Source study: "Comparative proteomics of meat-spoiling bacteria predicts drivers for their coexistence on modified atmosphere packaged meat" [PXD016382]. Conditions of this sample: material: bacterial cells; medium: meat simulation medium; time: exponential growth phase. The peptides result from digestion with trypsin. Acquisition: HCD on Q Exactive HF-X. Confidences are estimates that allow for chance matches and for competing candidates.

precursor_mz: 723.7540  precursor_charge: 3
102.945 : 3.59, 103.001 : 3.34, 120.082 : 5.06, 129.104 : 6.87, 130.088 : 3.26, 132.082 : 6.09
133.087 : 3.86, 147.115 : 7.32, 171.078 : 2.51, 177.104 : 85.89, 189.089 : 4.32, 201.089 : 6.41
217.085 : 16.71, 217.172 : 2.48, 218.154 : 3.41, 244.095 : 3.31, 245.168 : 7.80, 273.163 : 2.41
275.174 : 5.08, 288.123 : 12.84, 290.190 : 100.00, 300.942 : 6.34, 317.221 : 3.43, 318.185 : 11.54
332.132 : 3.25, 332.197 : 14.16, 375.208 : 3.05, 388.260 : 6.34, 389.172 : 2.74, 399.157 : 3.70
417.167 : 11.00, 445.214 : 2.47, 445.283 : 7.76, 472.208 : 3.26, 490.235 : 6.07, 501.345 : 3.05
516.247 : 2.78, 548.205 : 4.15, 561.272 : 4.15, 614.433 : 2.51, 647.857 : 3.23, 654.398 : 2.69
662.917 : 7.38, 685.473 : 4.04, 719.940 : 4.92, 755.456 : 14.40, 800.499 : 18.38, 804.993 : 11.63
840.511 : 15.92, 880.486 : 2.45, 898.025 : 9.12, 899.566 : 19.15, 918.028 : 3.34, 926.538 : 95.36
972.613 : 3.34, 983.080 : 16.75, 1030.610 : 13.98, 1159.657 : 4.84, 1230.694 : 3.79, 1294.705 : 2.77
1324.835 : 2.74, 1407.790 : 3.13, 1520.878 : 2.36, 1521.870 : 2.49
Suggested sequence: (+57.02)-FLGDAVANPVRPFVAIIGGAK, 80%
Observed mass: 2168.240 Da
Annotation: 120.082 is immonium F | 129.104 is y1-H2O | 130.088 is y1-NH3 | 147.115 is y1 | 177.104 is a1 | 218.154 is y2 | 244.095 is GDA internal | 275.174 is y3 | 290.190 is a2 | 318.185 is b2 | 332.197 is y4 | 375.208 is b3 | 445.283 is y5 | 490.235 is b4 | 561.272 is b5 | 647.857 is b12++ | 654.398 is y13-NH3++ | 662.917 is y13++ | 719.940 is y14++ | 755.456 is y15++ | 804.993 is y16++ | 840.511 is y17++ | 898.025 is y18++ | 918.028 is y19-NH3++ | 926.538 is y19++ | 983.080 is y20++ | 1294.705 is b12 | 1324.835 is y13